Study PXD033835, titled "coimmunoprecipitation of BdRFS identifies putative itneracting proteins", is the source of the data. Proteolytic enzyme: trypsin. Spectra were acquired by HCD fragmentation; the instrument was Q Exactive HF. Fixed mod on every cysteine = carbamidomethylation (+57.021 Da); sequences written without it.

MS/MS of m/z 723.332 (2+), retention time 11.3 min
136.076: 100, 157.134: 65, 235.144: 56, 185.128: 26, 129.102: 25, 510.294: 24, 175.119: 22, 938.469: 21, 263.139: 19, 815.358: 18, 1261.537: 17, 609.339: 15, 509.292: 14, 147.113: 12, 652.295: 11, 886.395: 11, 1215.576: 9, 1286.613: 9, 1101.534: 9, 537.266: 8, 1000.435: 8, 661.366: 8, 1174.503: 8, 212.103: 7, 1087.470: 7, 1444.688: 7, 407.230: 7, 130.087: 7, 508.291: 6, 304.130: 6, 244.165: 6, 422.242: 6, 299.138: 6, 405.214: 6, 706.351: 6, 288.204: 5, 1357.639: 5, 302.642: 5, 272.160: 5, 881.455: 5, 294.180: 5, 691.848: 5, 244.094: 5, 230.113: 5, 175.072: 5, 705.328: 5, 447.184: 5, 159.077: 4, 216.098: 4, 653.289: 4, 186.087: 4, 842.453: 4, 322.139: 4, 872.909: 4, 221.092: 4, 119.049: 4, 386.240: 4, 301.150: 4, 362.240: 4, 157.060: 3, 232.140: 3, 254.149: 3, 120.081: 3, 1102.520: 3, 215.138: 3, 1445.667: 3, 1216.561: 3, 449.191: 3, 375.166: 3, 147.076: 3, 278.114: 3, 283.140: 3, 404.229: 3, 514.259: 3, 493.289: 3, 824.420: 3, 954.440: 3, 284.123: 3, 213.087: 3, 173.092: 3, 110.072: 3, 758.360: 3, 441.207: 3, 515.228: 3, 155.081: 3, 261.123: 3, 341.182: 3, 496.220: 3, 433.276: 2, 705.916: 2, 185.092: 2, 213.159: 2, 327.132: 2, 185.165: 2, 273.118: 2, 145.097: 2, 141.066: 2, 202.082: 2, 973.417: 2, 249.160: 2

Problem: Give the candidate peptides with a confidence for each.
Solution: AISSSNAYDDQFK, near certain, 99%

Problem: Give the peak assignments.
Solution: imm. F (120.081) | y1-H2O (129.102) | y1-NH3 (130.087) | imm. Y (136.076) | internal-SS-CO (147.076) | y1 (147.113) | internal-SS-H2O (157.060) | a2 (157.134) | internal-SS (175.072) | b2 (185.128) | internal-NA (186.087) | internal-SN (202.082) | internal-DQ-CO (216.098) | internal-DQ (244.094) | a3 (244.165) | b3-H2O (254.149) | b3 (272.160) | internal-SNA (273.118) | y2 (294.180) | b4-H2O (341.182) | y3-H2O (404.229) | y3-NH3 (405.214) | y3 (422.242) | y4 (537.266) | y5 (652.295) | y6 (815.358) | y7 (886.395) | y8 (1000.435) | y9 (1087.470) | y10 (1174.503) | y11 (1261.537)

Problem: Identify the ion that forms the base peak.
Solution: The identity of the m/z 136.076 peak is imm. Y: the immonium ion of tyrosine.

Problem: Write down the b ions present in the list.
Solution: b2 and b3.

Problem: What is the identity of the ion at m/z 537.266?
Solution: m/z 537.266 is labelled y4, which refers to the last 4 residues (DQFK), charge 1+.

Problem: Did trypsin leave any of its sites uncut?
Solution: Missed sites: 0.